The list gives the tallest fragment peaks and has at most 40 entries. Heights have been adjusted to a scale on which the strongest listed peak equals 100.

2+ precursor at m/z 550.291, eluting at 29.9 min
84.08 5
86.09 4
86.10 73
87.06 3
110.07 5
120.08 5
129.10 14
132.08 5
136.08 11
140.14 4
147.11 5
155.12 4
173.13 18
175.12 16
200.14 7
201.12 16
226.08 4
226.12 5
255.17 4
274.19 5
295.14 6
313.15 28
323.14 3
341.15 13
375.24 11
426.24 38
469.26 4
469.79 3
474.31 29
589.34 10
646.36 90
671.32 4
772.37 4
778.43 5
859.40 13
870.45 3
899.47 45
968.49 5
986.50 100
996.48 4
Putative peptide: LSN(-17.03)GVGDVTVR
Confidence: 0.70
Precursor neutral mass: 1098.567 Da
Annotation:
y(1)+: 175.12
y(2)+: 274.19
y(3)+: 375.24
y(4)+: 474.31
y(5)+: 589.34
y(6)+: 646.36
y(9)+: 899.47
y(10)+: 986.50
b(2)+: 201.12
y(10)-H2O+: 968.49
a(2)+: 173.13
int(SN(-17.03)GV): 341.15
imm(L/I): 86.10

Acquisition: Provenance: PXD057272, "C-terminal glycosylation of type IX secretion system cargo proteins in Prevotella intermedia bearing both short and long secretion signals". Derived from Prevotella intermedia ATCC 25611 = DSM 20706. Experimental condition: strain: ATCC 25611; medium: brain-heart infusion and tryptic soy broth with hemin, vitamin K and cysteine; time: 24 h growth. Enzymatic digestion was performed using trypsin. Tandem mass spectra were obtained on Orbitrap Fusion Lumos.